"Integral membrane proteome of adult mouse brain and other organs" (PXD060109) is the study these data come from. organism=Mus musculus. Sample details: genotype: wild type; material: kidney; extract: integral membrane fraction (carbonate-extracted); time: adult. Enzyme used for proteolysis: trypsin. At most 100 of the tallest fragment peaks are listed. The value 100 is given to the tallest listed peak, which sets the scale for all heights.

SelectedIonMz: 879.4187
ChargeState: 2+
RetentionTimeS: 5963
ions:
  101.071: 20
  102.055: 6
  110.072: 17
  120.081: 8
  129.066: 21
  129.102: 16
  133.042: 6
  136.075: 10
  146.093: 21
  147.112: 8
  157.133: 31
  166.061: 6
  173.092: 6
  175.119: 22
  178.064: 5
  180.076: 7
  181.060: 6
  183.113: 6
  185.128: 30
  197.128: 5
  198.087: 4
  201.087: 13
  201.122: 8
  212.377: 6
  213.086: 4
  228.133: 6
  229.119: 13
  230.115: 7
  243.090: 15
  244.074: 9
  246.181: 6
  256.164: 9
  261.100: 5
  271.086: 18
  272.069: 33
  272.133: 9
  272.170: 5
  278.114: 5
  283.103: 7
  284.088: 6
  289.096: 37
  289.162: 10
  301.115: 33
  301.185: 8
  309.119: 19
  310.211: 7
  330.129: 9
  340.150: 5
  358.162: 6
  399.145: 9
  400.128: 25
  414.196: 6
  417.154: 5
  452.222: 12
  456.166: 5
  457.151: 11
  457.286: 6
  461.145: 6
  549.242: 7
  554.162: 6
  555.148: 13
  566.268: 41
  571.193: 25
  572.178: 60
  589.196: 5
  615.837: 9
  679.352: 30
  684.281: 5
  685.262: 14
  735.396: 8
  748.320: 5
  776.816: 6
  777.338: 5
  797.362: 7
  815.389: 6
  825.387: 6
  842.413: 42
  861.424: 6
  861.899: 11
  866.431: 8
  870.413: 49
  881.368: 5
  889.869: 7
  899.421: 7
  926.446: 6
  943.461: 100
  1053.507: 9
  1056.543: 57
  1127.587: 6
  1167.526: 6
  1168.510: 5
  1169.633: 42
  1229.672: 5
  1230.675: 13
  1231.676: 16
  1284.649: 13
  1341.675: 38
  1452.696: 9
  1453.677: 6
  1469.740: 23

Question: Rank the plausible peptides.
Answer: QC(+57.02)QGDLITYINYNR
ID confidence: 99%

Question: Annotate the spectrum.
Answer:
101.07  a1
133.04  imm C(cam)
136.08  imm Y
175.12  y1
201.12  int(DL-CO)
228.13  int(IN)
229.12  int(DL)
261.10  a2
271.09  b2-H2O
272.07  b2-NH3
272.13  y2-NH3
278.11  int(NY)
289.10  b2
289.16  y2
301.12  int(QGD)
399.15  b3-H2O
400.13  b3-NH3
414.20  int(QGDL)
417.15  b3
452.22  y3
456.17  b4-H2O
457.15  b4-NH3
461.15  int(C(+57.02)QGD)
549.24  y4-NH3
566.27  y4
571.19  b5-H2O
572.18  b5-NH3
589.20  b5
679.35  y5
684.28  b6-H2O
685.26  b6-NH3
797.36  b7-H2O
815.39  y13²⁺
825.39  y6-NH3
842.41  y6
870.41  p-H2O²⁺
926.45  y7-NH3
943.46  y7
1056.54  y8
1169.63  y9
1284.65  y10
1341.68  y11
1452.70  y12-NH3
1469.74  y12

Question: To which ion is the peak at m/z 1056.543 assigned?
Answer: m/z 1056.543 is y8: the last 8 residues (ITYINYNR), charge 1+.

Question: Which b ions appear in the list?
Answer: b2, b3 and b5.